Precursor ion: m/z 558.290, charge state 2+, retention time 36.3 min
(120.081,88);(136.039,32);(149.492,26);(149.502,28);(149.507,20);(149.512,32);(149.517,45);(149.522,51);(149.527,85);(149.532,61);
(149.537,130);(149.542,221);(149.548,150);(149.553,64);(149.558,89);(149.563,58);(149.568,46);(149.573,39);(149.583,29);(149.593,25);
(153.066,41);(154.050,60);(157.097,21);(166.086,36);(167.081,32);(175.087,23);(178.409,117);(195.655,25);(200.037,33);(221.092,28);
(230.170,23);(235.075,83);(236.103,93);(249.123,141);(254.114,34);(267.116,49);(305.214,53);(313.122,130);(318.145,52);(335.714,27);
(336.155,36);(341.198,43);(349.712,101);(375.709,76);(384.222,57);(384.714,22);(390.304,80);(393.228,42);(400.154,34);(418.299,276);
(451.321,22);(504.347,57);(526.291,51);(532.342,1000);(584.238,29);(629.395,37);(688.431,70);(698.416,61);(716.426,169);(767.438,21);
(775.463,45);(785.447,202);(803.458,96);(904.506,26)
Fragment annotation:
m/z 166.086: y1 +F
m/z 313.122: y2 +M[+15.9949]
m/z 400.154: y3 +S
m/z 584.238: y5 +PS
m/z 418.299: b1 +[+304.2071]-I
m/z 532.342: b2 +N
m/z 629.395: b3 +P
m/z 716.426: b4 +S
m/z 803.458: b5 +S
m/z 249.123: y2-CH4SO
m/z 336.155: y3-CH4SO
m/z 698.416: b4-H2O
m/z 785.447: b5-H2O
m/z 390.304: a1
m/z 504.347: a2
m/z 688.431: a4
m/z 775.463: a5
m/z 526.291: prec-CH4SO²⁺
m/z 235.075: internal SM[+15.9949]
m/z 120.081: Imm-F
m/z 305.214: cleaved tag
Interpretation: [+304.2071]-INPSSM[+15.9949]F
Conf.: secure, 99%
Modifications: a TMTpro tag on the N-terminus and oxidation on M6
Elemental formula: C43[13C]7H79N9[15N]2O15S
Matched intensity: 55%
Backbone bonds with an ion: 6 of 6
Measured neutral mass: 1114.565 Da
Cleavage: one end was not made by the enzyme
Order taken from the database: none

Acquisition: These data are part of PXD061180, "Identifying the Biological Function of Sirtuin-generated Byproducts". Taxon: Homo sapiens. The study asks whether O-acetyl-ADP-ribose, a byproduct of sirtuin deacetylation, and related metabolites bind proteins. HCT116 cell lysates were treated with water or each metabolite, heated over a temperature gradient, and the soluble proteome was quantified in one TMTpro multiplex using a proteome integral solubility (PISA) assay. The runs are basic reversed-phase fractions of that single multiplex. Recorded for this sample: strain: HCT116; material: cell lysate; extract: soluble fraction after 48-58 °C heat gradient; multiplexed treatments: water control, O-acetyl-ADP-ribose, ADP-ribose, nicotinamide, NAD, AMP (1 mM each). The digest was prepared with trypsin. Instrument: Orbitrap Fusion Lumos, HCD.